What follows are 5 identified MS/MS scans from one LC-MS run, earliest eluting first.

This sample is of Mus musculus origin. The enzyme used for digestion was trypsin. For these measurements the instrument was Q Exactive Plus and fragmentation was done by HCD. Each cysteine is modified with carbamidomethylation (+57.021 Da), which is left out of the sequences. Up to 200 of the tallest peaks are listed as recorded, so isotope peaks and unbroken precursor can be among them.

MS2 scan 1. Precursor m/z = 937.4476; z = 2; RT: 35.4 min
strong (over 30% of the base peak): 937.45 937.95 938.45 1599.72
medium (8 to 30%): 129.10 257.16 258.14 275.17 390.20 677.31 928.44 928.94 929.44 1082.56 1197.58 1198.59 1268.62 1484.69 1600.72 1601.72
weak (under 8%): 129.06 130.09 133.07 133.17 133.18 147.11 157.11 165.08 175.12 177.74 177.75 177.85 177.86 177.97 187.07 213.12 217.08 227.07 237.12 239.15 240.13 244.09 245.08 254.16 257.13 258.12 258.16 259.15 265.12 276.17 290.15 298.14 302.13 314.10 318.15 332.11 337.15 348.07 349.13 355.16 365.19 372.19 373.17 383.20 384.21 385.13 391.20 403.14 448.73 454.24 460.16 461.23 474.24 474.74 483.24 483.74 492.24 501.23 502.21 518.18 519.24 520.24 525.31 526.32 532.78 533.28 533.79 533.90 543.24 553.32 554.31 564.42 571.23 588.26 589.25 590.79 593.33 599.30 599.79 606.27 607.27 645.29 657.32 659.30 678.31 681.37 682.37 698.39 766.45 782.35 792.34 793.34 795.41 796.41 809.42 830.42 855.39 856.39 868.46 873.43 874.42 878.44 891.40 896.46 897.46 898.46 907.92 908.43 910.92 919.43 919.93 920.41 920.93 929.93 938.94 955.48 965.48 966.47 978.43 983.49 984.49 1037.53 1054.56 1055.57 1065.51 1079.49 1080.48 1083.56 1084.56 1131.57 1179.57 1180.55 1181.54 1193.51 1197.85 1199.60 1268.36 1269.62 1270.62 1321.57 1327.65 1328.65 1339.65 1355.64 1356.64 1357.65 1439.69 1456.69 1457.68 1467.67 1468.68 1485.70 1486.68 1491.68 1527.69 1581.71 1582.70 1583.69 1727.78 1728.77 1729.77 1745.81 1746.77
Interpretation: RPEAVQNTSVDASEDQK
Match probability: 99%
Other possibilities: nothing close
Mass error: -0.4 ppm
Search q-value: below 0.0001
Fragment assignments:
147.11: y1
275.17: y2
390.20: y3
519.24: y4
606.27: y5
677.31: y6
792.34: y7
891.40: y8
978.43: y9
1079.49: y10
1193.51: y11
1491.68: y14
254.16: b2
383.20: b3
454.24: b4
681.37: b6
795.41: b7
896.46: b8
448.73: b8(2+)
983.49: b9
492.24: b9(2+)
1082.56: b10
1197.58: b11
599.30: b11(2+)
1268.62: b12
1355.64: b13
1484.69: b14
1599.72: b15
1727.78: b16
129.10: y1-18
130.09: y1-17
257.16: y2-18
258.14: y2-17
372.19: y3-18
373.17: y3-17
501.23: y4-18
502.21: y4-17
588.26: y5-18
589.25: y5-17
659.30: y6-18
365.19: b3-18
878.44: b8-18
965.48: b9-18
483.24: b9-18(2+)
532.78: b10-18(2+)
1179.57: b11-18
1180.55: b11-17
590.79: b11-17(2+)
1467.67: b14-17
1581.71: b15-18
1582.70: b15-17
855.39: b16-18(2+)
868.46: a8
1054.56: a10
1327.65: a13
928.44: prec-18(2+)
928.94: prec-17(2+)
937.45: prec(2+)
187.07: internal-DA
217.08: internal-SE
227.07: internal-ED-18
244.09: internal-DQ
245.08: internal-ED
298.14: internal-PEA
314.10: internal-SED-18
332.11: internal-SED
403.14: internal-DASE
460.16: internal-SEDQ
258.16: y2-18 iso1
259.15: y2-17 iso1
276.17: y2 iso1
384.21: b3 iso1
391.20: y3 iso1
483.74: b9-18(2+) iso1
520.24: y4 iso1
533.28: b10-18(2+) iso1
533.79: b10-18(2+) iso2
599.79: b11(2+) iso1
607.27: y5 iso1
678.31: y6 iso1
682.37: b6 iso1
793.34: y7 iso1
796.41: b7 iso1
897.46: b8 iso1
898.46: b8 iso2
929.44: prec-17(2+) iso1
937.95: prec(2+) iso1
938.45: prec(2+) iso2
938.94: prec(2+) iso3
966.47: b9-18 iso1
1055.57: a10 iso1
1083.56: b10 iso1
1084.56: b10 iso2
1181.54: b11-17 iso1
1198.59: b11 iso1
1269.62: b12 iso1
1270.62: b12 iso2
1328.65: a13 iso1
1468.68: b14-17 iso1
1485.70: b14 iso1
1600.72: b15 iso1
1601.72: b15 iso2
1728.77: b16 iso1
1729.77: b16 iso2

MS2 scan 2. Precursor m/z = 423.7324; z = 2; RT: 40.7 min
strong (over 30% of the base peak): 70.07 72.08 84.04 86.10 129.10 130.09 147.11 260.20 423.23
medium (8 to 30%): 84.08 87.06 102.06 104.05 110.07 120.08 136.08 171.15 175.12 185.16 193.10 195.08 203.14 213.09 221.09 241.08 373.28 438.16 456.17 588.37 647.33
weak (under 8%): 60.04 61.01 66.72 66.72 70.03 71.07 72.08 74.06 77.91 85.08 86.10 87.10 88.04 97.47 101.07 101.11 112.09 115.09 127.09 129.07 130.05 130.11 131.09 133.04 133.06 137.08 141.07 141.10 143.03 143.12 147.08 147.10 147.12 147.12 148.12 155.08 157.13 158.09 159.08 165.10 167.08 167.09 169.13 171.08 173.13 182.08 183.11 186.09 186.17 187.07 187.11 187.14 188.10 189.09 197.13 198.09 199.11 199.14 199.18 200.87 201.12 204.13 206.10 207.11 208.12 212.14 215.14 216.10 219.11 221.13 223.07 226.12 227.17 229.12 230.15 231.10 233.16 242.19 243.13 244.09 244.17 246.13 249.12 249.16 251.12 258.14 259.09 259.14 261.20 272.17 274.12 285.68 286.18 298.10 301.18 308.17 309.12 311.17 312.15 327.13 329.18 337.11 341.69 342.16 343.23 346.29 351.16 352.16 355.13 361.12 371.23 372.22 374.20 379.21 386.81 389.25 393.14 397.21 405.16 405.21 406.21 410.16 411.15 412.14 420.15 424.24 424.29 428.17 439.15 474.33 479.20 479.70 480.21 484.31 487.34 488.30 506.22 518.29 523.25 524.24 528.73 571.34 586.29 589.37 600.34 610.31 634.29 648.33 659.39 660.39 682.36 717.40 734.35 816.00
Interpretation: EENTLLK
Match probability: 99%
Other possibilities: nothing close
Mass error: +0.9 ppm
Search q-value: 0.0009
Protein: Unconventional myosin-Va (Myo5a, Q99104)
Taxon: Mus musculus
Fragment assignments:
147.11: y1
260.20: y2
373.28: y3
474.33: y4
588.37: y5
259.09: b2
129.10: y1-18
130.09: y1-17
242.19: y2-18
571.34: y5-17
285.68: y5-18(2+)
286.18: y5-17(2+)
241.08: b2-18
355.13: b3-18
456.17: b4-18
102.06: a1
231.10: a2
311.17: internal-NTL-18
329.18: internal-NTL
74.06: imm. T
84.04: imm. E-18
84.08: imm. K-17
86.10: imm. L/I
87.06: imm. N
101.11: imm. K
85.08: imm. K-17 iso1
87.10: imm. L/I iso1
130.11: y1-18 iso1
131.09: y1-17 iso1
148.12: y1 iso1
261.20: y2 iso1

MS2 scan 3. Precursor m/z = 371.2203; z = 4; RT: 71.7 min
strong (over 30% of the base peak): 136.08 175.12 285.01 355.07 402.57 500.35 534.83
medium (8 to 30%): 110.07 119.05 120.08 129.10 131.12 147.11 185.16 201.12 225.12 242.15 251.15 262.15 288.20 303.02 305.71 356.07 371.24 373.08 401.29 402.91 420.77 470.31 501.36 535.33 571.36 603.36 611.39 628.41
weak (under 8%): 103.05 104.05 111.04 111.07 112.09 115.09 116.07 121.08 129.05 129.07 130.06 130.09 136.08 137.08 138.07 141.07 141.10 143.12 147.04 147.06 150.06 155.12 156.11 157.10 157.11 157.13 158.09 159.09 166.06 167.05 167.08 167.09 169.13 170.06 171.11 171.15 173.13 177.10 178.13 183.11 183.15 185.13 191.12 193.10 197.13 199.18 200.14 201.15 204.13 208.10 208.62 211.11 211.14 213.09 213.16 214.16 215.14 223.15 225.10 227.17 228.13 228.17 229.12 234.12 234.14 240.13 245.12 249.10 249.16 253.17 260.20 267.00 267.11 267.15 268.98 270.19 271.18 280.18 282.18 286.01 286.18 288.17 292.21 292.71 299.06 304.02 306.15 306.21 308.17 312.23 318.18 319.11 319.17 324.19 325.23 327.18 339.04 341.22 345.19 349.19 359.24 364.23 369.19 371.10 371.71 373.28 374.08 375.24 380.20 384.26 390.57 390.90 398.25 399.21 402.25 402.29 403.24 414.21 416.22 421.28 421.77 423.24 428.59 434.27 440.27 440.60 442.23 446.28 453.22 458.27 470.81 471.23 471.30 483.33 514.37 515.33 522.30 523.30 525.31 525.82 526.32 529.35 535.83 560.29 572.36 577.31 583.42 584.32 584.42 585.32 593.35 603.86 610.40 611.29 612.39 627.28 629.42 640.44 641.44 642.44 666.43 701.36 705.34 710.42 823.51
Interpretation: YLHEVLRPVISR
Match probability: 99%
Other possibilities: nothing close
Mass error: +0.4 ppm
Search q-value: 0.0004
Protein: RasGAP-activating-like protein 1 (Rasal1, Q9Z268)
Taxon: Mus musculus
Fragment assignments:
175.12: y1
262.15: y2
375.24: y3
571.36: y5
286.18: y5(2+)
364.23: y6(2+)
420.77: y7(2+)
470.31: y8(2+)
534.83: y9(2+)
603.36: y10(2+)
402.57: y10(3+)
440.27: y11(3+)
414.21: b3
157.11: y1-18
158.09: y1-17
245.12: y2-17
710.42: y6-17
823.51: y7-17
525.82: y9-18(2+)
249.16: a2
110.07: imm. H
112.09: imm. R-17
136.08: imm. Y
111.07: imm. H iso1
137.08: imm. Y iso1
402.91: y10(3+) iso1
403.24: y10(3+) iso2
421.28: y7(2+) iso1
421.77: y7(2+) iso2
440.60: y11(3+) iso1
470.81: y8(2+) iso1
526.32: y9-18(2+) iso1
535.33: y9(2+) iso1
535.83: y9(2+) iso2
572.36: y5 iso1
603.86: y10(2+) iso1

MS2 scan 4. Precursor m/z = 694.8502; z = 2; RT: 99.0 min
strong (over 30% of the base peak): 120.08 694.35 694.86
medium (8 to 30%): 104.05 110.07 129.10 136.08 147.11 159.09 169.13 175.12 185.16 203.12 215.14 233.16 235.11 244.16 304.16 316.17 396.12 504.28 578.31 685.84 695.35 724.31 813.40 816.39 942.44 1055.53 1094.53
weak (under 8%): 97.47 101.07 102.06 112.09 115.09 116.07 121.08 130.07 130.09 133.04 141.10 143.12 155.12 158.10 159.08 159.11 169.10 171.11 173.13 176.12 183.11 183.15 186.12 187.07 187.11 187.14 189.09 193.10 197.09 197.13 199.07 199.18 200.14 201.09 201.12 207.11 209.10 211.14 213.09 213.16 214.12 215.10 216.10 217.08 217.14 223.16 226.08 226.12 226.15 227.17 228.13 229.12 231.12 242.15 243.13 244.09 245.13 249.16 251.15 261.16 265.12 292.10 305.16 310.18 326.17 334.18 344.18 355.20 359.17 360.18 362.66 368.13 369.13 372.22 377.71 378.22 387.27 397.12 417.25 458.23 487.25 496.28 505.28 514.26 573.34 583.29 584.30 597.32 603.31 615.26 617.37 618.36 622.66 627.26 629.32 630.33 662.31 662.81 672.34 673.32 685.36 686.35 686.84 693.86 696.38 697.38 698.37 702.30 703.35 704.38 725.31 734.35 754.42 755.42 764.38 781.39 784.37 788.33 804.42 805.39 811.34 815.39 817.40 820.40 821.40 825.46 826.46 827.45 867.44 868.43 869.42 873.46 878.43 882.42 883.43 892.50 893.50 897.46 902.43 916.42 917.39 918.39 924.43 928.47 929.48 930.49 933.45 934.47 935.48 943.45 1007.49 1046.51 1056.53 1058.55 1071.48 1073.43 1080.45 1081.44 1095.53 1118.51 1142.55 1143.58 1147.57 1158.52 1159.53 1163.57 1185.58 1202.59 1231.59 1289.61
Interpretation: VSFLEDTTSVYK
Match probability: 99%
Other possibilities: nothing close
Mass error: -0.9 ppm
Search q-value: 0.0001
Protein: Nesprin-1 (Syne1, Q6ZWR6)
Taxon: Mus musculus
Fragment assignments:
147.11: y1
310.18: y2
496.28: y4
597.32: y5
698.37: y6
813.40: y7
942.44: y8
1055.53: y9
1202.59: y10
187.11: b2
334.18: b3
129.10: y1-18
130.09: y1-17
924.43: y8-18
169.10: b2-18
316.17: b3-18
673.32: b6-18
159.11: a2
685.84: prec-18(2+)
102.06: imm. E
120.08: imm. F
136.08: imm. Y
121.08: imm. F iso1
686.35: prec-18(2+) iso1
943.45: y8 iso1
1056.53: y9 iso1
Probably co-isolated: ELTLQAMADGVNK (2+), giving b2 243.13, y2 261.16, b3 344.18, y4 417.25, y6 603.31, y7 734.35, y8 805.39, y9 933.45

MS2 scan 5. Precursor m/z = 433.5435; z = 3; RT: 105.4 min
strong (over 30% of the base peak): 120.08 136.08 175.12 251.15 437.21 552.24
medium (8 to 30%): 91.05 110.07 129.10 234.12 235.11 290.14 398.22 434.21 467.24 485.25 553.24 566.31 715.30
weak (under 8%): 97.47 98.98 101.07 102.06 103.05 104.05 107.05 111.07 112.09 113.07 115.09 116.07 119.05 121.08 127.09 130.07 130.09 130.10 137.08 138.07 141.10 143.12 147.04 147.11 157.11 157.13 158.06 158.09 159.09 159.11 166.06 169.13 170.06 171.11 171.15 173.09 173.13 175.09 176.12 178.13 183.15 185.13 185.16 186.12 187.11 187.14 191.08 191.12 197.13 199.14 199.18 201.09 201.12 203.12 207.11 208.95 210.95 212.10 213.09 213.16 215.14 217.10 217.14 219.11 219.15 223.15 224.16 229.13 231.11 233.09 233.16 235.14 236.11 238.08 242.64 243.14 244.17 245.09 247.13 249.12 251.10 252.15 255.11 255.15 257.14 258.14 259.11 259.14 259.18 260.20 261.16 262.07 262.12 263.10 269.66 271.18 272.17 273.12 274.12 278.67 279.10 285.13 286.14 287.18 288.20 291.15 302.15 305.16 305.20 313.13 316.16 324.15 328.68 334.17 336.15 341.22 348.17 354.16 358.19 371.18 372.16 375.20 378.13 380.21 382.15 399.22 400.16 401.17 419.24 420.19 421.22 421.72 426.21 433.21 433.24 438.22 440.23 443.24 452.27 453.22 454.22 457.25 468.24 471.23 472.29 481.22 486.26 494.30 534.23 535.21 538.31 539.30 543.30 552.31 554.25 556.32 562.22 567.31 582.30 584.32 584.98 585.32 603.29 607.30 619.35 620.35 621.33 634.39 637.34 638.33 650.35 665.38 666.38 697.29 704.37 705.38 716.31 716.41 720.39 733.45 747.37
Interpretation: LHFSVYDFDR
Match probability: 99%
Other possibilities: nothing close
Mass error: -0.4 ppm
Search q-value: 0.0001
Fragment assignments:
175.12: y1
290.14: y2
437.21: y3
219.11: y3(2+)
552.24: y4
715.30: y5
251.15: b2
398.22: b3
485.25: b4
584.32: b5
157.11: y1-18
158.09: y1-17
273.12: y2-17
420.19: y3-17
534.23: y4-18
535.21: y4-17
697.29: y5-18
380.21: b3-18
467.24: b4-18
234.12: b4-18(2+)
566.31: b5-18
223.15: a2
457.25: a4
556.32: a5
159.11: internal-SV-28
187.11: internal-SV
207.11: internal-FS-28
217.10: internal-FS-18
235.11: internal-FS
251.10: internal-YD-28
257.14: internal-HF-28
263.10: internal-DF
279.10: internal-YD
285.13: internal-HF
316.16: internal-FSV-18
334.17: internal-FSV
354.16: internal-HFS-18
372.16: internal-HFS
378.13: internal-DFD
471.23: internal-HFSV
110.07: imm. H
112.09: imm. R-17
120.08: imm. F
136.08: imm. Y
111.07: imm. H iso1
121.08: imm. F iso1
137.08: imm. Y iso1
176.12: y1 iso1
224.16: a2 iso1
236.11: internal-FS iso1
252.15: b2 iso1
258.14: internal-HF-28 iso1
274.12: y2-17 iso1
286.14: internal-HF iso1
291.15: y2 iso1
399.22: b3 iso1
438.22: y3 iso1
468.24: b4-18 iso1
486.26: b4 iso1
553.24: y4 iso1
554.25: y4 iso2
567.31: b5-18 iso1
585.32: b5 iso1
716.31: y5 iso1